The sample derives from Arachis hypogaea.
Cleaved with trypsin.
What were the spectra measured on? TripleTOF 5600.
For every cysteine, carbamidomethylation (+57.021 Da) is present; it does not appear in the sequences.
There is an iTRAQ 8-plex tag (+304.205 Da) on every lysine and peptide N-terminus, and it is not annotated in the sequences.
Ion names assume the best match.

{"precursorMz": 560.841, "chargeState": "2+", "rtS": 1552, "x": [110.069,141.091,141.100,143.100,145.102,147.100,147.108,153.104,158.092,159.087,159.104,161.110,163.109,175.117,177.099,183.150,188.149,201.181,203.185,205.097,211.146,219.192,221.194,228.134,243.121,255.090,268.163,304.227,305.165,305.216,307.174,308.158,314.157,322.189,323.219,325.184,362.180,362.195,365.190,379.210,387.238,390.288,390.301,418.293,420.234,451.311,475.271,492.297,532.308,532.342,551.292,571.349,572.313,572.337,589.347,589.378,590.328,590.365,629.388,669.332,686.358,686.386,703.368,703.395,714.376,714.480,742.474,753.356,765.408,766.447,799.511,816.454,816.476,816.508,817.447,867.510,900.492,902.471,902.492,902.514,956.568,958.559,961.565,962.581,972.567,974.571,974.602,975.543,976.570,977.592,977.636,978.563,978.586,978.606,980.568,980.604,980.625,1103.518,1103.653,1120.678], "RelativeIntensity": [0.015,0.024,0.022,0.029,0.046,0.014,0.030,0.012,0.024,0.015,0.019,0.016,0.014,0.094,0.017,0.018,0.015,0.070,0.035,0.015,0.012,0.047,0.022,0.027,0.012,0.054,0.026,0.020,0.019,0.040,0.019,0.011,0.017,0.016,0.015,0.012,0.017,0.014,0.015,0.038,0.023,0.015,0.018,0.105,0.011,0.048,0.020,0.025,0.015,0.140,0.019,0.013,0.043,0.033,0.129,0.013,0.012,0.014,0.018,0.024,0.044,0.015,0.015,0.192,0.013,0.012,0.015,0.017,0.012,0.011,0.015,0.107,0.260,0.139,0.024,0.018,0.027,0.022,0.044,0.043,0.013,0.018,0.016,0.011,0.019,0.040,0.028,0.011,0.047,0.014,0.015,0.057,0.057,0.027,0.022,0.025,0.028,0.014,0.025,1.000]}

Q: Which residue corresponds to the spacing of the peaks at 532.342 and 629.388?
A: The gap comes to 97.046. The residue that fits is proline (P), residue mass 97.053.

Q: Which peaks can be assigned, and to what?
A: y1 = 175.117, y2 = 322.189, y3 = 379.210, y4 = 492.297, y5 = 589.347, y6 = 703.395, b1 = 418.293, b2 = 532.342, b3 = 629.388, b4 = 742.474, b5 = 799.511, y1-NH3 = 158.092, y2-NH3 = 305.165, y3-NH3 = 362.180, y4-NH3 = 475.271, y5-NH3 = 572.313, y6-NH3 = 686.358, a1 = 390.301, a4 = 714.480, parent = 1120.678, cleaved tag = 305.216

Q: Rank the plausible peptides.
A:
- INPLGFR | very high, 99%